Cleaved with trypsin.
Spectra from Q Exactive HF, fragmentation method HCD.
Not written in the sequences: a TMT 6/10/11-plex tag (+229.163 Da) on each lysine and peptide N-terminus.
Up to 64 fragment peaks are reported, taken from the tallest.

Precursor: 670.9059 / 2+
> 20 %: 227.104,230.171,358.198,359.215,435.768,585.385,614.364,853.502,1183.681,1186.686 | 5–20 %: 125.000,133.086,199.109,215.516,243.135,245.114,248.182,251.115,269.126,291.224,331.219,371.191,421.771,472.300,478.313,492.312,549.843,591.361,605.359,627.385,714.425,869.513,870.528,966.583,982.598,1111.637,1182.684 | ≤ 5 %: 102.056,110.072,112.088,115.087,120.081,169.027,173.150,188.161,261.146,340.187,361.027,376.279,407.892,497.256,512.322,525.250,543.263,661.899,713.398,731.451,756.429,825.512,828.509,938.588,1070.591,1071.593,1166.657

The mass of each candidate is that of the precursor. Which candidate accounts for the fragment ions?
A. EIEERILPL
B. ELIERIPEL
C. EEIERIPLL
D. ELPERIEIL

Option B. Ion matches (b and y): 5 for A, 14 for B, 3 for C and 5 for D.

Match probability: 99%
Annotation: {"imm E": 102.06, "imm R-NH3": 112.09, "int(PE-CO)": 199.11, "int(PE)": 227.10, "intact tag": 230.17, "y(2)-H2O": 243.14, "y(2)": 261.15, "a(1)": 331.22, "y(3)-H2O": 340.19, "y(3)": 358.20, "b(1)": 359.22, "b(5)++": 435.77, "b(2)": 472.30, "b(6)++": 492.31, "int(LIER)": 512.32, "b(3)": 585.39, "b(8)++": 605.36, "y(5)": 627.39, "precursor-H2O++": 661.90, "b(4)": 714.43, "y(6)": 756.43, "b(5)-NH3": 853.50, "y(7)": 869.51, "b(5)": 870.53, "b(6)-NH3": 966.58, "y(8)": 982.60}